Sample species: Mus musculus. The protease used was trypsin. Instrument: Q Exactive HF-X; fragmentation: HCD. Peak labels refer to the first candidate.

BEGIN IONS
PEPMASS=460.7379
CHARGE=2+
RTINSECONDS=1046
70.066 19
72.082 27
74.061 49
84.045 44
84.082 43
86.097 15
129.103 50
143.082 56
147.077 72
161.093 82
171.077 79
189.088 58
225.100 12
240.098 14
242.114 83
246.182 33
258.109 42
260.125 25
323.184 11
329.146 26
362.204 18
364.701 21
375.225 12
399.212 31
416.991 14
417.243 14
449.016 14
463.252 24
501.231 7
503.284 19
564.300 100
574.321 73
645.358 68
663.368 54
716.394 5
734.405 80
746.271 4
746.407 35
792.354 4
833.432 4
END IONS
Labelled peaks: STA-H2O internal (242.11) | y5 (574.32) | a2 (147.08) | y6 (645.36) | y1-H2O (129.10) | T immonium (74.06) | E-H2O immonium (84.05) | K-NH3 immonium (84.08) | b3-H2O (258.11) | y7 (746.41) | y2 (246.18) | V immonium (72.08) | b4-H2O (329.15) | STA internal (260.13) | y7-H2O²⁺ (364.70) | y4 (503.28) | y3 (375.23) | y6²⁺ (323.18) | y8 (833.43)
Proposed sequence: SSTAAQEVK, very high
Modifications: none | Calculated monoisotopic mass: 919.4611 Da | Mass error: +0.2 ppm | Explained intensity: 51% | Protein match: Protein RCC2 (Rcc2, Q8BK67) | Residues: 469-477 | Order not shown by the fragments: V8-K9